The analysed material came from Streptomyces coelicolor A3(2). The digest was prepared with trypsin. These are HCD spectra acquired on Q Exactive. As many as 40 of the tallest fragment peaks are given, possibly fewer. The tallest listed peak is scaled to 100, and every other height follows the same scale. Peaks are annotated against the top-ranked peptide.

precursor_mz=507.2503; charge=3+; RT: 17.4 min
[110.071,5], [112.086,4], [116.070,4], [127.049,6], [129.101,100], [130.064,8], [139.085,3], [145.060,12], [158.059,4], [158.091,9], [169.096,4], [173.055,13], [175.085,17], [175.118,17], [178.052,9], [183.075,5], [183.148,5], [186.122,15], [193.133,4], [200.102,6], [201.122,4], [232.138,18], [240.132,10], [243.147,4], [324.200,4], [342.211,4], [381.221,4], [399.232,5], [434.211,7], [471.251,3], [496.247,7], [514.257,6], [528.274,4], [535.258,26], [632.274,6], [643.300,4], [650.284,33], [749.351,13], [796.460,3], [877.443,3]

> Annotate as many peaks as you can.
175.118 y1; 232.138 y2; 434.211 y3; 535.258 y4; 650.284 y5; 749.351 y6; 877.443 y7; 173.055 b2; 514.257 b6; 643.300 b7; 158.091 y1-NH3; 632.274 y5-H2O; 496.247 b6-H2O; 145.060 a2; 186.122 int(GK); 342.211 int(GGKV); 112.086 Imm-R-NH3

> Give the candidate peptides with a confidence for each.
1. DGGGKVEKVDTW[Oxidation]GR - 90%

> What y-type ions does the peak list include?
y1, y2, y3, y4, y5, y6 and y7.

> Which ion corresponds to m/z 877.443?
The ion at m/z 877.443 is y7, corresponding to the last 7 residues (KVDTWGR), charge 1+.